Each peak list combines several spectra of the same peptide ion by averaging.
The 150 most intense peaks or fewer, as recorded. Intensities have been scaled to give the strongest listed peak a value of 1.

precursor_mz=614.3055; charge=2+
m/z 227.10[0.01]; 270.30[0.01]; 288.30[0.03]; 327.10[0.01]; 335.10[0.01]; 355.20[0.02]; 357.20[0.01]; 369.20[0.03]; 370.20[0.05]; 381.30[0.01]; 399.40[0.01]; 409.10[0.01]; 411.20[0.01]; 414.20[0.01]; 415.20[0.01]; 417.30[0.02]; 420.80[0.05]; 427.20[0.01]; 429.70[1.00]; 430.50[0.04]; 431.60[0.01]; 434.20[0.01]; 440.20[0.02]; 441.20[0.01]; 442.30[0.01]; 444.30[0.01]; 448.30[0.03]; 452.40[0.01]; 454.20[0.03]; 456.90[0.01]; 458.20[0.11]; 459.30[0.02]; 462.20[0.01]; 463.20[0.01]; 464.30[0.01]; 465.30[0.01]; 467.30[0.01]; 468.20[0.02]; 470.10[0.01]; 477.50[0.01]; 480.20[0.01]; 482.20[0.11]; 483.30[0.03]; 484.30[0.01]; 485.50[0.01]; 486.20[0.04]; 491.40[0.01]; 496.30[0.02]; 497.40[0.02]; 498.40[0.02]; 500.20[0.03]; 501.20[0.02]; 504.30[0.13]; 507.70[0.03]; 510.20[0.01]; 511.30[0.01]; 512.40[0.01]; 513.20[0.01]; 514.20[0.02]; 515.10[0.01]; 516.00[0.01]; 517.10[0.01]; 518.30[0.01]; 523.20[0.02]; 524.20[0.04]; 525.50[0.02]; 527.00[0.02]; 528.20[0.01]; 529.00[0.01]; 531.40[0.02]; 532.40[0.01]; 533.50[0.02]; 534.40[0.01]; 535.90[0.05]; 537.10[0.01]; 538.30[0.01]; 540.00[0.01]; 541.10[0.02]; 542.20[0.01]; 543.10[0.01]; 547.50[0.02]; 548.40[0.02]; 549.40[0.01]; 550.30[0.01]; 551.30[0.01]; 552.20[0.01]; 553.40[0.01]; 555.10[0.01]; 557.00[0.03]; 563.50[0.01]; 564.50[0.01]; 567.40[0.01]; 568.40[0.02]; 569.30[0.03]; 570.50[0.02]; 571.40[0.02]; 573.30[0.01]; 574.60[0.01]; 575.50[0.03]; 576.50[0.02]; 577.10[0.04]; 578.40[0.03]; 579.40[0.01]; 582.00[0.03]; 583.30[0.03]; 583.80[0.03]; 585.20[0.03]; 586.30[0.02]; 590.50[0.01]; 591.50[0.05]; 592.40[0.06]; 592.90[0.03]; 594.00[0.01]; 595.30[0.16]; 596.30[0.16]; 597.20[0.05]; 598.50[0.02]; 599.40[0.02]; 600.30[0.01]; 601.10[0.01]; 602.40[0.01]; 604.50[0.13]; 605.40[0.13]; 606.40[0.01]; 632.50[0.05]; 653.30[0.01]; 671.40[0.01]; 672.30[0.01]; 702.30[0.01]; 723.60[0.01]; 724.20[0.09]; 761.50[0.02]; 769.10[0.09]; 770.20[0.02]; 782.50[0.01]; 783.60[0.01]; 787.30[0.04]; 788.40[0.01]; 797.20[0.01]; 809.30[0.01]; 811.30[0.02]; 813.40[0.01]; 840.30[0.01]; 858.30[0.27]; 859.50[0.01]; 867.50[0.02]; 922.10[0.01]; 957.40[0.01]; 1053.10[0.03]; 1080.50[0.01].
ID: C[Pyro-carbamidomethyl]LLPEGASELR
Chance of being right: 99%
Matched intensity: 41%
Bonds covered: 3 of 10
Peak assignments:
- y4, 504.30
- y6, 632.50
- y8, 858.30
- y8^2, 429.70
- b3, 370.20
- b5, 596.30
- b7, 724.20
- b5-H2O, 578.40
- p-H2O^2, 605.40
- b5-H2O isotope, 579.40
- b5 isotope, 597.20

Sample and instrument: This sample is of Rattus norvegicus origin. Peptide fragmentation: CID. Fragments were measured at unit resolution, so match them within 0.5 m/z.